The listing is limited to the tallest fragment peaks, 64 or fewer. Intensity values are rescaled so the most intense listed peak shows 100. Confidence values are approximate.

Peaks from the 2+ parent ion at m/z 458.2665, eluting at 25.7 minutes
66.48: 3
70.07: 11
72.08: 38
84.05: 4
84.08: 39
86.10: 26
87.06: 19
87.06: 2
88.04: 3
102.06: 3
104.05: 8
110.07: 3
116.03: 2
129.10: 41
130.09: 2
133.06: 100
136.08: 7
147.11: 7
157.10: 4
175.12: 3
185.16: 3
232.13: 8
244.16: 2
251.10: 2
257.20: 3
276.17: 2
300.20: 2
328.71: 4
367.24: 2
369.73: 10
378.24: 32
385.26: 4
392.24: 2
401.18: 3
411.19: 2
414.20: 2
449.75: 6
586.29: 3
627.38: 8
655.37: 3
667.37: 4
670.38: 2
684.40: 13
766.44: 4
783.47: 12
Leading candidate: KKQELGVN
Conf.: 0.99
Modified residues: none
Elemental formula: C39H70N12O13
Monoisotopic mass: 914.5185 Da
Error: -0.1 ppm
Share of listed intensity explained: 74%
Backbone bonds with an ion: 5 of 7
From protein: Quinidine resistance protein 2 (QDR2, P40474)
Location: 535-542
Organism: Saccharomyces cerevisiae
Precursor neutral mass: 914.518 Da
Residues whose order the peaks leave open: E4-L5
Marked peaks:
  72.08 V immonium
  84.05 E-H2O immonium
  84.08 K-NH3 immonium
  86.10 L/I immonium
  87.06 N immonium
  102.06 E immonium
  116.03 y1-NH3
  129.10 int(GV-CO)
  133.06 y1
  157.10 int(GV)
  232.13 y2
  257.20 b2
  367.24 b3-H2O
  385.26 b3
  392.24 b7²⁺
  449.75 precursor-NH3²⁺
  627.38 b5
  667.37 b6-NH3
  684.40 b6
  766.44 b7-NH3
  783.47 b7

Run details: The sample originates from Saccharomyces cerevisiae. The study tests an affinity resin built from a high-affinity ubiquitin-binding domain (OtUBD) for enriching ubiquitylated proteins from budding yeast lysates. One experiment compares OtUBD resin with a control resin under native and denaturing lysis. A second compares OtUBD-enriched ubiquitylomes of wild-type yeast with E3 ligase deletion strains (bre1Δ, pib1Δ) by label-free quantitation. Sample details: material: whole cell lysate, affinity pulldown eluate; medium: YPD; time: mid-exponential phase. For digestion, trypsin was used. Acquisition instrument: Q Exactive.